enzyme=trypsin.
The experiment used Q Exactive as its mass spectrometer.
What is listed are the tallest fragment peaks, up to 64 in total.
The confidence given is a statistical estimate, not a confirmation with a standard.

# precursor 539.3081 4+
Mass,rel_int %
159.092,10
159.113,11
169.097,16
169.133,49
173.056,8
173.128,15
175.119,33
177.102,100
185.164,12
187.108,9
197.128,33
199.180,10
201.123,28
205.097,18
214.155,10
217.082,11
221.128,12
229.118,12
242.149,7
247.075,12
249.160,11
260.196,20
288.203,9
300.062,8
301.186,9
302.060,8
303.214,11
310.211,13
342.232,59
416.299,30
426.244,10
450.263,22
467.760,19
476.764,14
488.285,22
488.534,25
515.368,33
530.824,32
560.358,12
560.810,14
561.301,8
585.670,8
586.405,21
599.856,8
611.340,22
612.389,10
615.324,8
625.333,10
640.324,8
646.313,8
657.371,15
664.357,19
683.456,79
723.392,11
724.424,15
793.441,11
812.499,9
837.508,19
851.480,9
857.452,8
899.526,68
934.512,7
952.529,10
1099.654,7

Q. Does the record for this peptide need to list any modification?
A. No, none to report.

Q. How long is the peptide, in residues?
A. Peptide length = 19 residues.

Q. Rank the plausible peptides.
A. GFPVLLHYQTVSEPAVIKR
Confidence: 0.99

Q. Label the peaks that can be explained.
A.
mz,ion
175.12,y1 +R
303.21,y2 +K
416.30,y3 +I
515.37,y4 +V
586.41,y5 +A
683.46,y6 +P
342.23,y6^2
812.50,y7 +E
899.53,y8 +S
1099.65,y10 +TV
488.29,y17^4
205.10,b2 +GF
177.10,a2
159.11,VS-CO internal
169.10,PA internal
169.13,PV-CO internal
173.13,TV-CO internal
187.11,VS internal
197.13,PV internal
201.12,TV internal
217.08,SE internal
310.21,PVL internal
560.36,PVLLH internal
488.53,y17^4 isotope